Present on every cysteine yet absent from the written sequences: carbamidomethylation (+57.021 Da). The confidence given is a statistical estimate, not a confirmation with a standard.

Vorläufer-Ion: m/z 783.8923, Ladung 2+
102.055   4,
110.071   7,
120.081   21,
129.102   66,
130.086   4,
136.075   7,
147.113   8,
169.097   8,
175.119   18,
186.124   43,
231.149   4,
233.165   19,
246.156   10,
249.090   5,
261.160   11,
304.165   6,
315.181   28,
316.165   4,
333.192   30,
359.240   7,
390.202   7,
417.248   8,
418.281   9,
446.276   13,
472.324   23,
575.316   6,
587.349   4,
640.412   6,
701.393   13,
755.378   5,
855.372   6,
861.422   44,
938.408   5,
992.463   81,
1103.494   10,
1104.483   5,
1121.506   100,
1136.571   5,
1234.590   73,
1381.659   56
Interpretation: GKFLEMCNDLLAR
Reliability: 0.99
PTMs: only the fixed ones | Chemical formula: C67H111N19O20S2 | Intensity explained: 83% | Backbone bonds with an ion: 12 of 12 | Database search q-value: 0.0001 | From protein: Heat shock 70 kDa protein 4 (HSPA4, P34932) | Position in protein: 304-316 | Protein's organism: Homo sapiens
Fragment annotation:
m/z 175.119: y1
m/z 246.156: y2
m/z 359.240: y3
m/z 472.324: y4
m/z 587.349: y5
m/z 701.393: y6
m/z 861.422: y7
m/z 992.463: y8
m/z 1121.506: y9
m/z 1234.590: y10
m/z 1381.659: y11
m/z 755.378: y12++
m/z 186.124: b2
m/z 333.192: b3
m/z 446.276: b4
m/z 575.316: b5
m/z 1103.494: y9-H2O
m/z 1104.483: y9-NH3
m/z 169.097: b2-NH3
m/z 315.181: b3-H2O
m/z 316.165: b3-NH3
m/z 418.281: a4
m/z 233.165: internal-FL-CO
m/z 261.160: internal-FL
m/z 390.202: internal-FLE
m/z 102.055: immonium E
m/z 120.081: immonium F

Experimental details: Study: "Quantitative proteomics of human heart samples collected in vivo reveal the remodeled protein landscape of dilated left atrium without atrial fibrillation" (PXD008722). Source organism: Homo sapiens. Experimental condition: material: right atrium biopsy; clinical group: mitral valve regurgitation; fraction: 3. Digestion: trypsin. Mass spectrometer: Q Exactive. Fragmentation method: HCD.